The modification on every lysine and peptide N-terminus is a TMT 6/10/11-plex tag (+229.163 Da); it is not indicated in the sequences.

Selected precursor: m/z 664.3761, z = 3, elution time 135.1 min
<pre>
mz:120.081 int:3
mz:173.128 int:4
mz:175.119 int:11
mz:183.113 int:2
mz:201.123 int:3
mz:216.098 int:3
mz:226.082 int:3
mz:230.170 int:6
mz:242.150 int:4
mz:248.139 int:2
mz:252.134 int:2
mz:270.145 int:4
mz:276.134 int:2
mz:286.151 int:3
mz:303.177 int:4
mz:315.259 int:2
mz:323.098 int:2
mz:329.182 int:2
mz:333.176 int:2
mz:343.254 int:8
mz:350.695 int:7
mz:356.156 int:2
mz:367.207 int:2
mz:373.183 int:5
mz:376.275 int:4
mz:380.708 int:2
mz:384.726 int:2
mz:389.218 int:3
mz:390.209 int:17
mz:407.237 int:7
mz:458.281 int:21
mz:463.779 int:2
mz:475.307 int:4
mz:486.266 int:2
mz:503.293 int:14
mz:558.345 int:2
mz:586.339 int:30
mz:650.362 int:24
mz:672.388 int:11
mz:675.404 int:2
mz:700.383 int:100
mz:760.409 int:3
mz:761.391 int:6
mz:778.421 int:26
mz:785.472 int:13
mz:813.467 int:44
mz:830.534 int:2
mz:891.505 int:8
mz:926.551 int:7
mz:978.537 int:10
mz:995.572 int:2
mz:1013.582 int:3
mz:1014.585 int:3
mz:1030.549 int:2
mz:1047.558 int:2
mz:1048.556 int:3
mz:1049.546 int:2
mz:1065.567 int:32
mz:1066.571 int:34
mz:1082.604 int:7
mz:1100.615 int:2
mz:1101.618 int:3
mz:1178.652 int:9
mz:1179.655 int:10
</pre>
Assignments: 120.081 -> imm F; 173.128 -> internal LS-CO; 175.119 -> y1; 183.113 -> internal LS-H2O; 201.123 -> internal LS; 216.098 -> internal SQ; 230.170 -> intact tag; 242.150 -> internal LQ; 248.139 -> internal QF-CO; 276.134 -> internal QF; 286.151 -> y2-NH3; 303.177 -> y2; 315.259 -> a1; 329.182 -> internal SLQ; 343.254 -> b1; 373.183 -> y3-NH3; 380.708 -> y6-H2O++; 389.218 -> internal LQF; 390.209 -> y3; 458.281 -> b2; 486.266 -> y4-NH3; 503.293 -> y4; 558.345 -> a3; 586.339 -> b3; 650.362 -> y5; 672.388 -> a4; 700.383 -> b4; 760.409 -> y6-H2O; 761.391 -> y6-NH3; 778.421 -> y6; 785.472 -> a5; 813.467 -> b5; 891.505 -> y7; 926.551 -> b6; 978.537 -> y8; 995.572 -> b7-H2O; 1013.582 -> b7; 1014.585 -> b7 iso1; 1047.558 -> y9-H2O; 1065.567 -> y9; 1066.571 -> y9 iso1; 1082.604 -> b8-H2O; 1100.615 -> b8; 1101.618 -> b8 iso1; 1178.652 -> y10; 1179.655 -> y10 iso1
Assignment: LDQNLLSSLQFLSQR - secure, 99%
Formula: C85[13C]4H148N23[15N]O27
Theoretical neutral mass: 1990.1050 Da
Error: +0.7 ppm
Intensity explained: 90%
Bond coverage: 14 of 14
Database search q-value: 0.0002
Observed mass: 1990.106 Da
Order taken from the database: none

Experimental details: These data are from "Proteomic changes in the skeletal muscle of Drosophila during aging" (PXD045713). Sample from Drosophila melanogaster. Sample details: run type: fraction series; strain: w1118; material: thorax (skeletal muscle), male; mixed conditions: age 1 week and 8 weeks; fraction: 14. Protease for the digest: trypsin. Fragmentation by HCD; spectra measured on Orbitrap Fusion.